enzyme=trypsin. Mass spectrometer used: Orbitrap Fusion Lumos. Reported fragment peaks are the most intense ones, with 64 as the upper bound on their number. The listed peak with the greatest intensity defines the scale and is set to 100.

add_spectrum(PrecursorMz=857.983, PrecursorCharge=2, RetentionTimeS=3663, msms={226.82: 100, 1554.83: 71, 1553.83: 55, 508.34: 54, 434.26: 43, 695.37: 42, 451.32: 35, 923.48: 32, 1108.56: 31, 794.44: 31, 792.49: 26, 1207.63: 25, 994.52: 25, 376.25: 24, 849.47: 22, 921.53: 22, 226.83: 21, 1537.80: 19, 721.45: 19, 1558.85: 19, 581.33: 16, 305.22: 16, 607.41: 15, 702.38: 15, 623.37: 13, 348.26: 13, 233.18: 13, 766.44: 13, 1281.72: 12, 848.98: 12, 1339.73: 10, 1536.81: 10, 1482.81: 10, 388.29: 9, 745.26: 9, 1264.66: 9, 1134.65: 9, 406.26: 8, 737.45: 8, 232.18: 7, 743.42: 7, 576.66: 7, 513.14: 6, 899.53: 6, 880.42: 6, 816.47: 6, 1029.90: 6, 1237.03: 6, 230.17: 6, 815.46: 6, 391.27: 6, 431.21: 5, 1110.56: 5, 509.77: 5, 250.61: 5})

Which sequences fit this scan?
[+304.2071]-EFNVEANVGK[+304.2071], almost certain, 99%

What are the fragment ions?
y1 451.32, y2 508.34, y3 607.41, y4 721.45, y5 792.49, y6 921.53, y8 1134.65, y9 1281.72, b1 434.26, b2 581.33, b3 695.37, b4 794.44, b5 923.48, b6 994.52, b7 1108.56, b8 1207.63, b9 1264.66, a1 406.26, a4 766.44, precursor-H2O(2+) 848.98, precursor-NH3(2+) 849.47, intact tag 305.22

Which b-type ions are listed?
b1, b2, b3, b4, b5, b6, b7, b8 and b9.

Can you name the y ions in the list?
y1, y2, y3, y4, y5, y6, y8 and y9.